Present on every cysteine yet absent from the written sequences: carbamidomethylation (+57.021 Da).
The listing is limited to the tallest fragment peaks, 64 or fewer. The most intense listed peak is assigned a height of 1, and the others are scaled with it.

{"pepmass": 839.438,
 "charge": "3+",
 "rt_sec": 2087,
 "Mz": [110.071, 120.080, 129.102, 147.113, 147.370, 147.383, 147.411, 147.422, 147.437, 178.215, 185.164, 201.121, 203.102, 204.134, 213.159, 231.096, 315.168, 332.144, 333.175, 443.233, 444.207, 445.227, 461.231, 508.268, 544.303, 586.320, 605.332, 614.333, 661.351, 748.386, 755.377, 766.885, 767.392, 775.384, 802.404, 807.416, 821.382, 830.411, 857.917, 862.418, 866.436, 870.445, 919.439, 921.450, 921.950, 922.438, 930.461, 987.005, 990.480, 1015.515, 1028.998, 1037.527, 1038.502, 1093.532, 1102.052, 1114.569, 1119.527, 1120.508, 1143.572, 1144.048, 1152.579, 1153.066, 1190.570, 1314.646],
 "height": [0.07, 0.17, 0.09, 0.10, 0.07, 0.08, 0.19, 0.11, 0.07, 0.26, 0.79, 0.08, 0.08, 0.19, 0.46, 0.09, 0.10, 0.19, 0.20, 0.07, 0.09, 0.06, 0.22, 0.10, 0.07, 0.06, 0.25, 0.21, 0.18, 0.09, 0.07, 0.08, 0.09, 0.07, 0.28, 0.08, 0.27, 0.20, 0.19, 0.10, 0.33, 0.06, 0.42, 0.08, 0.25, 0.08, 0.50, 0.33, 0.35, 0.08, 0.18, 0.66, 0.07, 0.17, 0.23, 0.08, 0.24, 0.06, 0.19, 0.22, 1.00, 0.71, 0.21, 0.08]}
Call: LVTETLQQASRVAEAGNSSIQEGK
Confidence: secure, 99%
Formula: C104H178N32O40
Assigned peaks: y1-H2O at 129.102; y1 at 147.113; a2 at 185.164; VT internal at 201.121; TE-CO internal at 203.102; y2 at 204.134; b2 at 213.159; TE internal at 231.096; y3-H2O at 315.168; TET internal at 332.144; y3 at 333.175; QASR internal at 443.233; y4-NH3 at 444.207; TETL internal at 445.227; y4 at 461.231; b5 at 544.303; b11-H2O++ at 605.332; b11++ at 614.333; y6 at 661.351; y7 at 748.386; y15++ at 766.885; y15++ iso1 at 767.392; y16++ at 802.404; y17-NH3++ at 857.917; y8 at 862.418; y17++ at 866.436; y9 at 919.439; y18-H2O++ at 921.450; y18-NH3++ at 921.950; y18-NH3++ iso1 at 922.438; y18++ at 930.461; y19++ at 987.005; y10 at 990.480; y20-NH3++ at 1028.998; y20++ at 1037.527; y21-NH3++ at 1093.532; y21++ at 1102.052; y11 at 1119.527; y22-H2O++ at 1143.572; y22-NH3++ at 1144.048; y22++ at 1152.579; y22++ iso1 at 1153.066; y12 at 1190.570

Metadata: Sample conditions: run type: standard; material: synthetic tryptic peptide pool. Acquired on Orbitrap Fusion ETD with HCD. Material: synthetic peptides.